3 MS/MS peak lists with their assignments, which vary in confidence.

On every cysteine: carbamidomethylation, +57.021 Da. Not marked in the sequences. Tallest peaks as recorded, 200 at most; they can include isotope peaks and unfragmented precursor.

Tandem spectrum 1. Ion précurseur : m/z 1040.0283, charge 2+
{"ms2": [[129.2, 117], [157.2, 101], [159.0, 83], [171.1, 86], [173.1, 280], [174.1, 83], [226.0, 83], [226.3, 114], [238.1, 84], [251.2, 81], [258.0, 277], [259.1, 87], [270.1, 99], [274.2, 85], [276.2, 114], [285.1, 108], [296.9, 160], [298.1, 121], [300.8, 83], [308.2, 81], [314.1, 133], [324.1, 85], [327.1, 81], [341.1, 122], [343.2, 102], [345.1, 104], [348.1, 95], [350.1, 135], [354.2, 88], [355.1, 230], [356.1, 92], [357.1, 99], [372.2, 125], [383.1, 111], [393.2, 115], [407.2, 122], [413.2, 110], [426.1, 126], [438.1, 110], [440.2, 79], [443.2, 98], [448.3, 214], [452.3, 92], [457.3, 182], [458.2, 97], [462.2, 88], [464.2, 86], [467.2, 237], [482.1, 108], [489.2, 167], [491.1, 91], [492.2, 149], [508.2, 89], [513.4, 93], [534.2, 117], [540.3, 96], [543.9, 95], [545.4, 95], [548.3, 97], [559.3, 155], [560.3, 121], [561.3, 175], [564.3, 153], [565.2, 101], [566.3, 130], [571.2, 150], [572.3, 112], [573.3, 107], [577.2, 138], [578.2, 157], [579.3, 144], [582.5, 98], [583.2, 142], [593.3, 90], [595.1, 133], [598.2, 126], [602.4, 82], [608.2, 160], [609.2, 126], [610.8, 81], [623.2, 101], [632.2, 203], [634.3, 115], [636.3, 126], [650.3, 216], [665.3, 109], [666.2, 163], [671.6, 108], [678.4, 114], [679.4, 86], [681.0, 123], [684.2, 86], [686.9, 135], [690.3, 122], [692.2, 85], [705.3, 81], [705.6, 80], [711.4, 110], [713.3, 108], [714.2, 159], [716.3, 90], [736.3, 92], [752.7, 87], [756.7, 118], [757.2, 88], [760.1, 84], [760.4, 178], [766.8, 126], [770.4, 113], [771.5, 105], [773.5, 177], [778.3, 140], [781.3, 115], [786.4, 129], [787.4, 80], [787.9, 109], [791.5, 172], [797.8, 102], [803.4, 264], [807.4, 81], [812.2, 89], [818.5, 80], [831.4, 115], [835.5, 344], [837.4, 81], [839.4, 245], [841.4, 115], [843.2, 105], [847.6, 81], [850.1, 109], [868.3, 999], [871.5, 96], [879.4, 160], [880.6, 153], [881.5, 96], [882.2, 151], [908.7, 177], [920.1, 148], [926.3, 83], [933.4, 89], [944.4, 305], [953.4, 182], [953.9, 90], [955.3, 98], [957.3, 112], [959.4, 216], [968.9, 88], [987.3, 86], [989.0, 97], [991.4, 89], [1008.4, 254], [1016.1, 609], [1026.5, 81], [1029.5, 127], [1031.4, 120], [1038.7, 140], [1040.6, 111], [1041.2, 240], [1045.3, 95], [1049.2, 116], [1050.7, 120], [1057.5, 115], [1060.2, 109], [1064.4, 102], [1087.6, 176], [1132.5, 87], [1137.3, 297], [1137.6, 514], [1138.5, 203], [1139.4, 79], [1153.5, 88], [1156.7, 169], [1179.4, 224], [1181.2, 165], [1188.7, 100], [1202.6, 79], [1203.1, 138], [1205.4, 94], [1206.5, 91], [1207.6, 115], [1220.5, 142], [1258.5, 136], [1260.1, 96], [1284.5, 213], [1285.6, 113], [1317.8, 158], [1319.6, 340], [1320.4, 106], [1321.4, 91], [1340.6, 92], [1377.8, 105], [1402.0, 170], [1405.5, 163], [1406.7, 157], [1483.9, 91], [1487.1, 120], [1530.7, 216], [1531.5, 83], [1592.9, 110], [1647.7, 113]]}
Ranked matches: unassigned

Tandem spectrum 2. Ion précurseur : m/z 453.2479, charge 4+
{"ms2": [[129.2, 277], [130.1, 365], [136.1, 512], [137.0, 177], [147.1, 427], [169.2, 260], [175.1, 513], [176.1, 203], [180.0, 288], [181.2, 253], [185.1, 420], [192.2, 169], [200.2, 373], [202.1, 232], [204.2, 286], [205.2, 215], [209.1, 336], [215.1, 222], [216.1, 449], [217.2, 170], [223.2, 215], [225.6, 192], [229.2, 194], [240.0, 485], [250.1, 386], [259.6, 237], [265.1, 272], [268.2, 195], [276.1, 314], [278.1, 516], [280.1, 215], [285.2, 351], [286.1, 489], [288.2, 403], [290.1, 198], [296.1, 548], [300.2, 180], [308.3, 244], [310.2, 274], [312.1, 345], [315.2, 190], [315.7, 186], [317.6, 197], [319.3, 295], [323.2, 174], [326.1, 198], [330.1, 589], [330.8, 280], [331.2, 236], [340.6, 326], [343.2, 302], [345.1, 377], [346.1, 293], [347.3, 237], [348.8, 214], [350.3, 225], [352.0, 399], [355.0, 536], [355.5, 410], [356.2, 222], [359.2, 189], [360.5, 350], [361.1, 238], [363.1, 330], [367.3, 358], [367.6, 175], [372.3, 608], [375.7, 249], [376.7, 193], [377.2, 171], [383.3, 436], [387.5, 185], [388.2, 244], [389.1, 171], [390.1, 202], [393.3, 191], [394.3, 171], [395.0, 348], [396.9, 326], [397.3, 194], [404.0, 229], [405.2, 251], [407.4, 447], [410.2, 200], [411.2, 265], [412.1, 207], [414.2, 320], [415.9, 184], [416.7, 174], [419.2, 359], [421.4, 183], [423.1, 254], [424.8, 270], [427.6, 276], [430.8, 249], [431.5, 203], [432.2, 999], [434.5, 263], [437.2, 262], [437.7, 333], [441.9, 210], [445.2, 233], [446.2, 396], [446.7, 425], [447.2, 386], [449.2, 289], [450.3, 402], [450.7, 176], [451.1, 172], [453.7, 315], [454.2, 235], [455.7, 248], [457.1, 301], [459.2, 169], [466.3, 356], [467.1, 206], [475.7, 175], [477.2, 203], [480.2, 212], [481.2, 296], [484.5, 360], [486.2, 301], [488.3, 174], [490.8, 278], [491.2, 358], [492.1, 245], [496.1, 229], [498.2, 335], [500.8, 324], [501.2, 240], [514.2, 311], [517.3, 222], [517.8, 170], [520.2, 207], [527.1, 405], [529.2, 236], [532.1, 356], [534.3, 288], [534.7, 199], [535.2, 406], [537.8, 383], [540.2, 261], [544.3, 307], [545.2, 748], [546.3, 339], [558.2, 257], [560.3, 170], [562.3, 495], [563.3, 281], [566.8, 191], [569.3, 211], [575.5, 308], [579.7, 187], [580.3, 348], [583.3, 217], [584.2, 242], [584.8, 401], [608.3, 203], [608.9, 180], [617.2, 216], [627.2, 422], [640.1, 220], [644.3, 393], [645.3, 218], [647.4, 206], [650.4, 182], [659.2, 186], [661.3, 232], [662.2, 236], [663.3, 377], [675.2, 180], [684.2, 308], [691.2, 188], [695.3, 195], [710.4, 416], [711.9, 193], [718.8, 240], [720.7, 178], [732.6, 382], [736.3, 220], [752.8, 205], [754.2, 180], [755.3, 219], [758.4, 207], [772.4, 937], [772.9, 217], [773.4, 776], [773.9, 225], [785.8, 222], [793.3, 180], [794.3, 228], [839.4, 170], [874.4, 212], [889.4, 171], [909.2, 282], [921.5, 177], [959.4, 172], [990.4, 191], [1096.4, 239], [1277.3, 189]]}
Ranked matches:
* SKESIVVSAHPLASEAGK | 98%
Explained intensity: 13%; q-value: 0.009; Protein's organism: Trichodesmium erythraeum; Order not fixed by the main ion series: S1-K2, A9-H10, P11-L12, S14-A16
Marked peaks: 147.1 -> y1 | 204.2 -> y2 | 216.1 -> b2 | 345.1 -> b3 | 372.3 -> b7++ | 432.2 -> b4 | 490.8 -> y10++ | 491.2 -> y5 | 534.3 -> y11++ | 545.2 -> b5 | 546.3 -> b5 iso1 | 562.3 -> y6 | 644.3 -> b6 | 645.3 -> b6 iso1 | 772.4 -> y8

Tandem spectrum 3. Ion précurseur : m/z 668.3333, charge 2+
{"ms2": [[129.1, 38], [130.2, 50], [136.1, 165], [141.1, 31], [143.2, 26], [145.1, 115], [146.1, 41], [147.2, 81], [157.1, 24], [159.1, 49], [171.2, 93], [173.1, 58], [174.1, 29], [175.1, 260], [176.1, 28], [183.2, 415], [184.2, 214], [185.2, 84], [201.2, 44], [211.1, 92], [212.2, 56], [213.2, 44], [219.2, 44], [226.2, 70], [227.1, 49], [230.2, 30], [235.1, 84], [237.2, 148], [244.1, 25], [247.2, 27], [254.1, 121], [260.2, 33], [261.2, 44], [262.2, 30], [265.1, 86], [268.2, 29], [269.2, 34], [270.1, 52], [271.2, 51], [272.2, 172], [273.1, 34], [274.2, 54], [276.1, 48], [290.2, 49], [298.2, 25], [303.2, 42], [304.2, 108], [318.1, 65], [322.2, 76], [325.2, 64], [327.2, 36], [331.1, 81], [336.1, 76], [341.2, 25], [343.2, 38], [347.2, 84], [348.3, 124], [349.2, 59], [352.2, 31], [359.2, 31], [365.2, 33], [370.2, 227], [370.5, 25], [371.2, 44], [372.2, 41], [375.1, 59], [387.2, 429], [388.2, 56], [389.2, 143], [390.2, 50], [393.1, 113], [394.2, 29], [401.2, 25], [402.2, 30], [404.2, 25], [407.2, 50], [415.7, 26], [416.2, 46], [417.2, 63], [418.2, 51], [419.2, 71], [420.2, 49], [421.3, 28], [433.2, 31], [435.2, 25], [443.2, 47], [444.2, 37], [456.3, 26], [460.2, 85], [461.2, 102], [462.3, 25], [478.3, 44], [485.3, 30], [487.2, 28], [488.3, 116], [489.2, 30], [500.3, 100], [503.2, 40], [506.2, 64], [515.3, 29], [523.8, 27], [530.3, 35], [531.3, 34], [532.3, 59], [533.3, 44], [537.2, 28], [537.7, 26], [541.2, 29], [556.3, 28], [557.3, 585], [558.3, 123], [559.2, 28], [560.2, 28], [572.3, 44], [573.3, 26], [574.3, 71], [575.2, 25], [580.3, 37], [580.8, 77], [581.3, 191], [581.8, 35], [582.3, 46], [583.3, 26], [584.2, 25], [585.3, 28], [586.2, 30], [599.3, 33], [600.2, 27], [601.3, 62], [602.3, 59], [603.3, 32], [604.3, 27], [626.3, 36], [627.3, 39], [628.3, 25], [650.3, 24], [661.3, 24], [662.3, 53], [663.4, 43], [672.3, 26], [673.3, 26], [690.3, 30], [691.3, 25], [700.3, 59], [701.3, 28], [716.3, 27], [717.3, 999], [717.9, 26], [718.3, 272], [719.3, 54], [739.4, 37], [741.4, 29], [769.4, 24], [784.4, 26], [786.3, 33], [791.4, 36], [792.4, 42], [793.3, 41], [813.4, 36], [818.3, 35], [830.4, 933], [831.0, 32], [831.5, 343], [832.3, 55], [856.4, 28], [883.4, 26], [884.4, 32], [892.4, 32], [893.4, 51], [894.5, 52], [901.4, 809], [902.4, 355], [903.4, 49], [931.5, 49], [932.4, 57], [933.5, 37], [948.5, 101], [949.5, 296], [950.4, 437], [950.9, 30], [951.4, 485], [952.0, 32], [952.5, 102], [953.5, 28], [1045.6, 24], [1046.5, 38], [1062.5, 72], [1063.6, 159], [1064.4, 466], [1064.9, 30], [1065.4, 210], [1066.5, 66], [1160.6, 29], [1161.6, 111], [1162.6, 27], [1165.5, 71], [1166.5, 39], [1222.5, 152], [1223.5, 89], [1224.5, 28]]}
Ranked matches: unassigned

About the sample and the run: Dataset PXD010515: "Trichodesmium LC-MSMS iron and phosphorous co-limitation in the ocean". The sample analysed here came from Trichodesmium erythraeum IMS101. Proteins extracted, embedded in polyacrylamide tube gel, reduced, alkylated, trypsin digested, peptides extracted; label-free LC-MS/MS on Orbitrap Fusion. Experimental condition: strain: IMS101. Digestion was done with trypsin. What were the spectra measured on? Orbitrap Fusion. Fragment tolerance: 0.5 m/z.